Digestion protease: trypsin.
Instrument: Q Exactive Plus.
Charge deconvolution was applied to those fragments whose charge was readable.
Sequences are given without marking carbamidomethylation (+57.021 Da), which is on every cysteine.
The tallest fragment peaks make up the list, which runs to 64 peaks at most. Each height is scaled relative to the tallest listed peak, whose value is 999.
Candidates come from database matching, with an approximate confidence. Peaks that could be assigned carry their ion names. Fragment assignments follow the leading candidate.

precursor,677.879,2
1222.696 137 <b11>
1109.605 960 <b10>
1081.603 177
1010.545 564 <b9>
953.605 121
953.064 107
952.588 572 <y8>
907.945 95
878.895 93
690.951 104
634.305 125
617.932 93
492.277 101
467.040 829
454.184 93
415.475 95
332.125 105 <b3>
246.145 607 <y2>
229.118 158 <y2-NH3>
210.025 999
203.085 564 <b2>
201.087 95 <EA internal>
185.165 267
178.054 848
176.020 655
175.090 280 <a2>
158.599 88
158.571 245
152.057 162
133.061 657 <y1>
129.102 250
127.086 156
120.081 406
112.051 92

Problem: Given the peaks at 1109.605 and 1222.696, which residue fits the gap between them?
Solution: The two peaks differ by 113.091; this matches leucine or isoleucine (L/I), residue mass 113.084.

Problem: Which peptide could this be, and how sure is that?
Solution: AMEAPLRQIVLN, 0.99

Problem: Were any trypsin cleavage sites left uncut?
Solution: The number of missed sites is 1: after R7.

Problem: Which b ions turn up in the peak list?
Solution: b2, b3, b9, b10 and b11.